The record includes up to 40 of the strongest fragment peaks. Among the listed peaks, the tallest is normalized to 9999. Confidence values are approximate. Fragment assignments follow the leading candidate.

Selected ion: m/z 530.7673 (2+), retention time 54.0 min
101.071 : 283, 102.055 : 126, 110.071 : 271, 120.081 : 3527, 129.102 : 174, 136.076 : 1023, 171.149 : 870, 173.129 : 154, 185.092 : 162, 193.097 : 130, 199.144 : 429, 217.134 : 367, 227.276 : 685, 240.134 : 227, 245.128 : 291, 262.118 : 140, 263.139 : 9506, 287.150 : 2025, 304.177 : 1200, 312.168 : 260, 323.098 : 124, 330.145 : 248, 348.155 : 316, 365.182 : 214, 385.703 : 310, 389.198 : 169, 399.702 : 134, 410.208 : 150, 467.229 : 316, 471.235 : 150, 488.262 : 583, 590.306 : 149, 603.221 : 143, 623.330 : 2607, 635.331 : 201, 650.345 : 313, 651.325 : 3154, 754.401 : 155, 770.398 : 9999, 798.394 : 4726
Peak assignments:
120.081 imm(F)
136.076 imm(Y)
185.092 PS internal
245.128 y2-18
263.139 y2
287.150 b2-17
304.177 b2
330.145 PSY-18 internal
348.155 PSY internal
399.702 b6^2
410.208 y3
471.235 b4-17
488.262 b4
623.330 a5
651.325 b5
770.398 a6
798.394 b6
ID: FRPSYFPF
Estimated confidence: 0.95
Modified residues: none; Backbone bonds with an ion: 4 of 7; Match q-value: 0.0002; Observed mass: 1059.520 Da; Termini: one end was not made by the enzyme

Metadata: Digestion: trypsin. The peptide ions were fragmented by HCD.